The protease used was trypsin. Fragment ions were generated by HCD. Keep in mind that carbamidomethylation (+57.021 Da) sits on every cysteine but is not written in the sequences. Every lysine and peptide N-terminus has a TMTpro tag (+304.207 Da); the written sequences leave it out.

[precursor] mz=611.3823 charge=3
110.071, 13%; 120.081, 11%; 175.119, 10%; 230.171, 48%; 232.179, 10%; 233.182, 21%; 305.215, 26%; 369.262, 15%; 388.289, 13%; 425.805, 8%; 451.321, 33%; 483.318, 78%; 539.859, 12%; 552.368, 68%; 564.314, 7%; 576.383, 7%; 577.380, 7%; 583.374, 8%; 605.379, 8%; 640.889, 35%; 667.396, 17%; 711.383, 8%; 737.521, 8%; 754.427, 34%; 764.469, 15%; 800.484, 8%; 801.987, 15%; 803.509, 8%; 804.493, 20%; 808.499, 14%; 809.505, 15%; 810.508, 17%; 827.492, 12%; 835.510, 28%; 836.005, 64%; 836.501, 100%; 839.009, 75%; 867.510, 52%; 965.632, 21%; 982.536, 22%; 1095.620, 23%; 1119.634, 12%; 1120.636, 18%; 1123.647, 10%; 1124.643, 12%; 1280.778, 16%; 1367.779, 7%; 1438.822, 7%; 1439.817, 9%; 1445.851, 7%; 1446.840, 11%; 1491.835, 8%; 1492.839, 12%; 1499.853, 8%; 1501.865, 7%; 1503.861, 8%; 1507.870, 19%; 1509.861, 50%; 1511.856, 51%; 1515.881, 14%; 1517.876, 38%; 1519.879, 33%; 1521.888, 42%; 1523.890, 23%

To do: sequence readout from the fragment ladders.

Neutral mass 1831.125 Da (precursor m/z 611.3823, 3+).

From a start of water plus a proton (19.018), the y ions read from the C-terminal end:
y1 451.321: +432.303 = K(+304.21)
y2 552.368: +101.047 = T
y3 667.396: +115.028 = D
y4 754.427: +87.031 = S
y5 867.510: +113.083 = L/I
y6 982.536: +115.026 = D
y7 1095.620: +113.084 = L/I
The gap from the last y ion to the whole peptide (MH+) is 736.51, which corresponds to K(+304.21) with the terminal +304.21

b ladder (N-terminus first), start = proton (1.007):
b1 737.521: +736.514 = K(+304.21) with the terminal +304.21
b3 965.632: +228.111 = perhaps D + L/I, or E + V, or M + P (order unknown)
b 1280.778: +315.146 = an unread stretch
Last b -> MH+ - H2O (whole peptide): 533.34 = perhaps K(+304.21) + T (order unknown)

Record: peptide KLDLSDTK, matched; mass 1831.124 Da, calculated. The masses do not tell L from I, so that choice is not read from the ladders.

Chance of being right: 0.99
Ion assignments: y(1) +K at 451.321, y(2) +T at 552.368, y(3) +D at 667.396, y(4) +S at 754.427, y(5) +L at 867.510, y(6) +D at 982.536, y(7) +L at 1095.620, b(1) +K at 737.521, b(1)^2 at 369.262, b(2)^2 +L at 425.805, b(3) +D at 965.632, b(3)^2 at 483.318, b(4)^2 +L at 539.859, b(5)^2 +S at 583.374, b(6) +D at 1280.778, b(6)^2 at 640.889, parent-18^3 at 605.379, tag ion at 305.215